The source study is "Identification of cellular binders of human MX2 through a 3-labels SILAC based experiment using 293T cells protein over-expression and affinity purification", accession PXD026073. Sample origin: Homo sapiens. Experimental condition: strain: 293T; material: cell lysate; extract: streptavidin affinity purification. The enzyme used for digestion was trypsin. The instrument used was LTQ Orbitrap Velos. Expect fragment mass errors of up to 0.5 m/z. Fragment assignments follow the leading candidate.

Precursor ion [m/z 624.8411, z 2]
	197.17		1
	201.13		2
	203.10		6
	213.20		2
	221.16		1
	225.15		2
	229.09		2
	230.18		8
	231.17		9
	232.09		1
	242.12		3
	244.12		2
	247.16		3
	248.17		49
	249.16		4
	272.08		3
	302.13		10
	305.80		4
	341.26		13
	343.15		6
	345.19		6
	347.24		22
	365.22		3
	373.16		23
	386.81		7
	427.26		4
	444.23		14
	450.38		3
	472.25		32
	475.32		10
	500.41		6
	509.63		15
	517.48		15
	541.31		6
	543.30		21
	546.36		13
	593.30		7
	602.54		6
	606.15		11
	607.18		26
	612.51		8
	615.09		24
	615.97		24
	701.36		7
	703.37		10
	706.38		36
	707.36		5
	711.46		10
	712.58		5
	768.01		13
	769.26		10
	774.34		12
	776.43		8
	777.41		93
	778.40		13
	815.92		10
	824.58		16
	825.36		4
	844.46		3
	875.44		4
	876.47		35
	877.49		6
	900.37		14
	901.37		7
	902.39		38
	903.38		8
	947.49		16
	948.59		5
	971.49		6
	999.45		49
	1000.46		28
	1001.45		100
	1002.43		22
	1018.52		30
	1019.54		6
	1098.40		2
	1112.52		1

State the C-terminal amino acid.
Lysine [K].

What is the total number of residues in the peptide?
It contains 12 residues.

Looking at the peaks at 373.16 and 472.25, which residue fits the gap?
Measured gap 99.09 versus residue mass 99.07: a match to valine (V).

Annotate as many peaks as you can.
203.10 → a2
230.18 → y2-H2O
231.17 → b2 or y2-NH3
248.17 → y2
302.13 → b3
345.19 → a4
347.24 → y3
373.16 → b4
444.23 → a5
472.25 → b5
475.32 → y4
543.30 → b6
546.36 → y5
615.97 → precursor-H2O(2+)
703.37 → b7
706.38 → y6
707.36 → y6 iso1
774.34 → b8
777.41 → y7
778.40 → y7 iso1
876.47 → y8
877.49 → y8 iso1
902.39 → b9
903.38 → b9 iso1
947.49 → y9
948.59 → y9 iso1
1001.45 → b10
1002.43 → b10 iso1
1018.52 → y10
1019.54 → y10 iso1

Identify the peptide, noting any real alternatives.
{"MVAAVAC(cam)AQVPK(+4)": "near certain"}

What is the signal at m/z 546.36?
At m/z 546.36 the ion is y5, which denotes the last 5 residues (AQVPK), charge 1+.